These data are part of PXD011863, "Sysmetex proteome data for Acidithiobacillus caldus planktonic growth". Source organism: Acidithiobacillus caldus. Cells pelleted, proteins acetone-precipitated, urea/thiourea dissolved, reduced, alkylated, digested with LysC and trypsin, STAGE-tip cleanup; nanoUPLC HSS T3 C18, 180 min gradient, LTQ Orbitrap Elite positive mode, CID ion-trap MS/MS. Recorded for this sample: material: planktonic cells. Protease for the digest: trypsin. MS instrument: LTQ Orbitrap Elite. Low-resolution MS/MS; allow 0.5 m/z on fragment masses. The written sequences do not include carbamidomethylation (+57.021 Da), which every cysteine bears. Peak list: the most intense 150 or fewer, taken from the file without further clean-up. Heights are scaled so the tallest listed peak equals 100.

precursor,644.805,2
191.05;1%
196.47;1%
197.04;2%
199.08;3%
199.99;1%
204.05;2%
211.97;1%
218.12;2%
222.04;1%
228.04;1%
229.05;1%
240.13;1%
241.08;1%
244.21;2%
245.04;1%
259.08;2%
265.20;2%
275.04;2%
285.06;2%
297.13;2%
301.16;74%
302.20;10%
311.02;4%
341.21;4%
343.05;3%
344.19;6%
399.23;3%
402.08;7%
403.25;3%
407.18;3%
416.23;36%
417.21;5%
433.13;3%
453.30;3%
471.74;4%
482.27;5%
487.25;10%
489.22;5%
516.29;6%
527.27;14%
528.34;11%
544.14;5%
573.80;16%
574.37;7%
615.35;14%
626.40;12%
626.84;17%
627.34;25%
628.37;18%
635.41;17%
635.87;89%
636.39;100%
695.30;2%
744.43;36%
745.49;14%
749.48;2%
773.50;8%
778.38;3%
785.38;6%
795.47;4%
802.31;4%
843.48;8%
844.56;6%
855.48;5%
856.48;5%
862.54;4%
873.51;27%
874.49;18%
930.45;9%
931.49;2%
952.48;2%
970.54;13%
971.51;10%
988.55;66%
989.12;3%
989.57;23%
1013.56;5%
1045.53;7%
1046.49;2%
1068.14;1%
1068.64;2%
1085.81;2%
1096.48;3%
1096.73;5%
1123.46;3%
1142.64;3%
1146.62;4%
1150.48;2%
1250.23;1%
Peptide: AATDSVEQADPGK
Match confidence: 99%
Modifications: none
Formula: C52H85N15O23
Calculated monoisotopic mass: 1287.5943 Da
Intensity explained: 58%
Backbone bonds with an ion: 10 of 12
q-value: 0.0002
Protein: Transporter (BAE27_07970, A0A1E7YMU4)
Measured neutral mass: 1287.595 Da
Stretches of unproven order: P11-G12
Assignments: b3 (244.21), y3 (301.16), b4-H2O (341.21), y4-NH3 (399.23), y4 (416.23), y4 M+1 (417.21), y5 (487.25), b6-H2O (527.27), y11++ (573.80), y6 (615.35), prec-H2O++ (635.87), y7 (744.43), y7 M+1 (745.49), b8-NH3 (785.38), b8 (802.31), y8 (843.48), y8 M+1 (844.56), b9-H2O (855.48), b9-NH3 (856.48), b9 (873.51), b9 M+1 (874.49), y9 (930.45), y9 M+1 (931.49), b10-H2O (970.54), b10-H2O M+1 (971.51), b10 (988.55), y10 (1045.53), y10 M+1 (1046.49), b12 (1142.64), y11 (1146.62)